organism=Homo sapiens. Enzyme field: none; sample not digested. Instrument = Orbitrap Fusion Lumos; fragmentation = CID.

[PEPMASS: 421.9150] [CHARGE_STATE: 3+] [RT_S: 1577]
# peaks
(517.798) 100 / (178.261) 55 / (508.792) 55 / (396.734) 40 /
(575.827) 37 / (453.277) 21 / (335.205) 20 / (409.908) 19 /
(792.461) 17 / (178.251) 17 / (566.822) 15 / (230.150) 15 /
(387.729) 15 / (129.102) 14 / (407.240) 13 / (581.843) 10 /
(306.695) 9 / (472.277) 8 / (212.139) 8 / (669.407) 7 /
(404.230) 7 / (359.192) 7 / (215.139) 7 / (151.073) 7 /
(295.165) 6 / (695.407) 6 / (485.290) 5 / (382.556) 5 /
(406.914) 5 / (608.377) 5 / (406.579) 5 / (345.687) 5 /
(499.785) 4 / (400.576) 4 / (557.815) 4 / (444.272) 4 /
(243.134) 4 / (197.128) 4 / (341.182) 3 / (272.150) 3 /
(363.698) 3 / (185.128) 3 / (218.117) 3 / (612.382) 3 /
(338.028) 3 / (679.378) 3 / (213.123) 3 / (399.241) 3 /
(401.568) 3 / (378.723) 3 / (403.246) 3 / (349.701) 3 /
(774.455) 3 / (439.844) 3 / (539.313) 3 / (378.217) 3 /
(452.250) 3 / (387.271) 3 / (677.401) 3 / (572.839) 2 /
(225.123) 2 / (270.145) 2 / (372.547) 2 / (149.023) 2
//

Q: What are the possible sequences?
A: TKELPSGKKYL 99%

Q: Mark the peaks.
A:
- 212.139: b2-H2O
- 213.123: b2-NH3
- 215.139: internal EL-CO
- 225.123: internal EL-H2O
- 230.150: b2
- 243.134: internal EL
- 295.165: y2
- 341.182: b3-H2O
- 359.192: b3
- 387.729: y7-H2O^2+
- 396.734: y7^2+
- 444.272: y8-H2O^2+
- 453.277: y8^2+
- 472.277: b4
- 485.290: b9^2+
- 508.792: y9-H2O^2+
- 517.798: y9^2+
- 557.815: b10-H2O^2+
- 566.822: b10^2+
- 572.839: y10-H2O^2+
- 581.843: y10^2+
- 608.377: y5
- 677.401: y6-H2O
- 695.407: y6
- 774.455: y7-H2O
- 792.461: y7